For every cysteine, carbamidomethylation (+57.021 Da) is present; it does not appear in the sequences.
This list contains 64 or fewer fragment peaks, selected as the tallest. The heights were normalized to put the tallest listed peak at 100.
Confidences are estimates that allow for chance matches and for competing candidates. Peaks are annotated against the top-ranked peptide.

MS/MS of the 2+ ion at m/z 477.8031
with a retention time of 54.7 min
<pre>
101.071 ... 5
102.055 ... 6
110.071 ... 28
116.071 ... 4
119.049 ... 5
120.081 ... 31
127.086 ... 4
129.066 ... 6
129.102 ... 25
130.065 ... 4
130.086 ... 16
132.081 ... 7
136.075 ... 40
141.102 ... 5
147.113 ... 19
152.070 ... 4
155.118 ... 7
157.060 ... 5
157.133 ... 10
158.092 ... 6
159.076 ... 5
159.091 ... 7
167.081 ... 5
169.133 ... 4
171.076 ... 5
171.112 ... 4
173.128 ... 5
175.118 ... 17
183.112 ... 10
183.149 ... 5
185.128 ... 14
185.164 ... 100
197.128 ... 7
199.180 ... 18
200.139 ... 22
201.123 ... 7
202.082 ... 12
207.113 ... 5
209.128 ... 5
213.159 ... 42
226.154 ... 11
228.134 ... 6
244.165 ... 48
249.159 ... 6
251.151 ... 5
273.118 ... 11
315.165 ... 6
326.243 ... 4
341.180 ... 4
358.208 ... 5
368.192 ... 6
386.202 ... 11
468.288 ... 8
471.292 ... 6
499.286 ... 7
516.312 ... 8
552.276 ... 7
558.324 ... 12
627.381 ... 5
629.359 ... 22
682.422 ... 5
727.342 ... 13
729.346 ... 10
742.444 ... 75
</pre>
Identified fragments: 147.113 -> y1 +K, 244.165 -> y2 +P, 471.292 -> y4 +NL, 558.324 -> y5 +S, 629.359 -> y6 +A, 742.444 -> y7 +L, 213.159 -> b2 +LV, 326.243 -> b3 +L, 129.102 -> y1-H2O, 130.086 -> y1-NH3, 226.154 -> y2-H2O, 185.164 -> a2, 157.133 -> int. LA-CO, 159.076 -> int. AS, 185.128 -> int. LA, 200.139 -> int. NL-CO, 202.082 -> int. SN, 228.134 -> int. NL, 273.118 -> int. ASN, 315.165 -> int. SNL, 386.202 -> int. LASN
Proposed peptides: {"LVLASNLPK": "98%"}
Molecular formula: C44H79N11O12
Bonds covered: 6 of 8
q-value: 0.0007
Taxon: Brugia malayi
Observed mass: 953.592 Da
Order taken from the database: L1-V2, N6-L7

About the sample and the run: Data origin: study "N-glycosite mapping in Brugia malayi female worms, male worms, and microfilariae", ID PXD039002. Sample species: Brugia malayi. Experimental condition: material: microfilariae; time: microfilariae; treatment: PNGase F deglycosylation in 18O water; extract: total tryptic peptides (no enrichment). The digest was prepared with trypsin. Fragment spectra were generated by HCD and measured on Q Exactive.